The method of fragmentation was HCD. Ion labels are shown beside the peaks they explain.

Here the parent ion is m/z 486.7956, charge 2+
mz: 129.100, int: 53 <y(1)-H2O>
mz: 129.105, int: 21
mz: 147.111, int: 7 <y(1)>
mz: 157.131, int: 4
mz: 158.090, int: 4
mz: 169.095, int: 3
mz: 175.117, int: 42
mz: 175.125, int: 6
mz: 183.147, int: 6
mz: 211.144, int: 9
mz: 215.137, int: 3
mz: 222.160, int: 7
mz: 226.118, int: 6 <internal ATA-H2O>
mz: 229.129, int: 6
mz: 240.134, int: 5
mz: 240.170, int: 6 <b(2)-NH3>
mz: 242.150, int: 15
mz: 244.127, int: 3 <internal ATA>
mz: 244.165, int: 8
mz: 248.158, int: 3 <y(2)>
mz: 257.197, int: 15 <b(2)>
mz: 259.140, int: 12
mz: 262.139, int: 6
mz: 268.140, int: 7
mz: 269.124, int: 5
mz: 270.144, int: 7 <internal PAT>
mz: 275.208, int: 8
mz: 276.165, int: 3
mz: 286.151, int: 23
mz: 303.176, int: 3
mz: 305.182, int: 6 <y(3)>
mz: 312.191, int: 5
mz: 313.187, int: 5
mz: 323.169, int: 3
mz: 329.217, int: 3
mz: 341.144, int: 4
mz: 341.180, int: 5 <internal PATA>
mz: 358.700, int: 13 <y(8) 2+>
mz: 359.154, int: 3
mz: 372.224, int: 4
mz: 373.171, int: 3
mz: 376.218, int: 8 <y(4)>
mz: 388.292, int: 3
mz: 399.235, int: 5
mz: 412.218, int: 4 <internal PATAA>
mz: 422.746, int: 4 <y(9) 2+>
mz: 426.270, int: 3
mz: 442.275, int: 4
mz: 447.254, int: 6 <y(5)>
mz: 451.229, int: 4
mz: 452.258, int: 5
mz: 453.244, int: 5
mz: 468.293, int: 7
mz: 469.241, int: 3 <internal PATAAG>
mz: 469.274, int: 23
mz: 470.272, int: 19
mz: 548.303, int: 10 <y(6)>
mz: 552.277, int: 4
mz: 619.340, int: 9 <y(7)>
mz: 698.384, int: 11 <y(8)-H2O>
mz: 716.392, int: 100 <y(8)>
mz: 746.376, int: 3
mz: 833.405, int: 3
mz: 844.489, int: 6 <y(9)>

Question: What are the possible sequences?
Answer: KKPATAAGTK [99%]

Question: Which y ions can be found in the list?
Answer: y1, y2, y3, y4, y5, y6, y7, y8 and y9.

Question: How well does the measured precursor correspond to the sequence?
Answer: Calc. m/z 486.7955, error +0.3 ppm.

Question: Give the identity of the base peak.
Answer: For m/z 716.392, the assignment is y(8): the last 8 residues (PATAAGTK), charge 1+.